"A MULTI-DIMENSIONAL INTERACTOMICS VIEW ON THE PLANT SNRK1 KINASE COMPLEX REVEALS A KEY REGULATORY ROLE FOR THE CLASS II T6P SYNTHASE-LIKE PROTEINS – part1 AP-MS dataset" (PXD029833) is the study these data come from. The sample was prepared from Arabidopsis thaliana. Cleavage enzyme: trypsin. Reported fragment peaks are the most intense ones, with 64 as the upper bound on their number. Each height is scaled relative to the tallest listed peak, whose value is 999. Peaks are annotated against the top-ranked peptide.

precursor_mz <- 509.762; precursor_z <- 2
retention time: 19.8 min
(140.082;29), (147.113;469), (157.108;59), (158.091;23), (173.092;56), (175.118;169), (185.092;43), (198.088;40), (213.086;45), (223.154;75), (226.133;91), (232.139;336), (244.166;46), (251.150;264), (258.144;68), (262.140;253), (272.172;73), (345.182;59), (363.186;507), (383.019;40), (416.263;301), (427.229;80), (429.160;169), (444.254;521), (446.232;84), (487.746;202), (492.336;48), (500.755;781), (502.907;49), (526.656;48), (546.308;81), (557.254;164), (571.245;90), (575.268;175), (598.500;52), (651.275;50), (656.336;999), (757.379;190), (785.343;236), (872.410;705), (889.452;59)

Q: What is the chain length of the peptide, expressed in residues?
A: 9 amino acid residues.

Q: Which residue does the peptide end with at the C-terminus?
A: That is lysine (K).

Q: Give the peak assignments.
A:
- 147.11: y1
- 262.14: y2
- 363.19: y3
- 575.27: y5
- 444.25: b4
- 656.34: b6
- 757.38: b7
- 872.41: b8
- 557.25: y5-H2O
- 427.23: b4-NH3
- 416.26: a4
- 500.76: prec-H2O^2
- 185.09: PD-CO internal
- 213.09: PD internal
- 429.16: PDTD internal

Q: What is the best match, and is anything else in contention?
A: RTSVPDTDK
Chance of being right: 99%
Also possible: -

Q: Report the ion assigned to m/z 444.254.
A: At m/z 444.254 the ion is b4, which denotes the first 4 residues (RTSV), charge 1+.

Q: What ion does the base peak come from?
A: What appears at m/z 656.336 is b6, namely the first 6 residues (RTSVPD), charge 1+.

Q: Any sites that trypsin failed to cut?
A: No cut occurred after R1, so the count is 1.

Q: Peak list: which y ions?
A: y1, y2, y3 and y5.